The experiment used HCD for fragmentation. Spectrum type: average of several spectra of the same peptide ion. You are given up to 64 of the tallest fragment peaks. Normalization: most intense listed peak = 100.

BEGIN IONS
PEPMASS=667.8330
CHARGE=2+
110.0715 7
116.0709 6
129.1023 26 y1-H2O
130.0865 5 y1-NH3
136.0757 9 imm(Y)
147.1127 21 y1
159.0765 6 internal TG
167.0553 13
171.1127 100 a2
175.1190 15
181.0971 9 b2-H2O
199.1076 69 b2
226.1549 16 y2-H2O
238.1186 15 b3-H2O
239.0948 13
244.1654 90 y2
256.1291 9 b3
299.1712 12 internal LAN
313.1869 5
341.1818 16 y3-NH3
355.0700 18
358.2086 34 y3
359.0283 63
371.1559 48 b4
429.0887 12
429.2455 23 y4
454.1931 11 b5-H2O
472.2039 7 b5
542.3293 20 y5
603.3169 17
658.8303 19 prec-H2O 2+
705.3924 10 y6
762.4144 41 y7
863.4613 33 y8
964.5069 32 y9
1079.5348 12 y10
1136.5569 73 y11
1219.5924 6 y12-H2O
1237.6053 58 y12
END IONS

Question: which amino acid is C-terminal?
That is lysine (K).

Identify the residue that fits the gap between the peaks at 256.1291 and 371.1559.
The gap amounts to 115.0268; the matching residue is aspartate (D) at residue mass 115.0269.

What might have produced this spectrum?
1. PTGDTTGYLANPK (confident)

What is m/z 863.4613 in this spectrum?
m/z 863.4613 = y8; the last 8 residues (TGYLANPK), charge 1+.

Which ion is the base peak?
Ion a2 is the peak at m/z 171.1127: the first 2 residues (PT), charge 1+, minus CO.

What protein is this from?
Anaerobic dimethyl sulfoxide reductase chain B (dmsB, P18776), residues 191 to 203.

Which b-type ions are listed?
b2, b3, b4 and b5.